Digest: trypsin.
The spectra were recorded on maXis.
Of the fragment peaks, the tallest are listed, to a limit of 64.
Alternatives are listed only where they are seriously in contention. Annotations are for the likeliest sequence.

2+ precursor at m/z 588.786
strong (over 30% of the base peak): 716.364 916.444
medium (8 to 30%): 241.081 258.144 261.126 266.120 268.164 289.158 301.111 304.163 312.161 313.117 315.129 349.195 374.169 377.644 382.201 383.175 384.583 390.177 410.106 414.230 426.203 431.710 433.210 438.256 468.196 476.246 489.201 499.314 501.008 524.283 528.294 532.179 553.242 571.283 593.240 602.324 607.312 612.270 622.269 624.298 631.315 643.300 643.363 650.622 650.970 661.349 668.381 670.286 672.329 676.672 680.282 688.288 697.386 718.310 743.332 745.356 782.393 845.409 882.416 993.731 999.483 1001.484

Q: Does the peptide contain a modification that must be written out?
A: Yes, oxidation on M2.

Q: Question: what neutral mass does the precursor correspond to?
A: The neutral mass is 1175.557 Da, from (m/z − 1.00728) × 2.

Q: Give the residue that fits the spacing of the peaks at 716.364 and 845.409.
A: That is a gap of 129.045, so it matches glutamate (E) (residue mass 129.043).

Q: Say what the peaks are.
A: 261.126 = b2; 268.164 = b3-CH4SO; 304.163 = y2; 315.129 = internal AEN; 602.324 = y5; 716.364 = y6; 845.409 = y7; 916.444 = y8; 999.483 = y9-CH4SO

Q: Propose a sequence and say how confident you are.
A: LM(ox)AENANLER
Assignment confidence: very strong

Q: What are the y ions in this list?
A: y2, y5, y6, y7 and y8.

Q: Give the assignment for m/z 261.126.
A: mz=261.126; ion=b2; description=the first 2 residues (LM), charge 1+

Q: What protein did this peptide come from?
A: Homeobox-leucine zipper protein HDG6 (HDG6, Q9FVI6), residues 149 to 158 (shared; other genes: 4).

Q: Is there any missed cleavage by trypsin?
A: None were missed.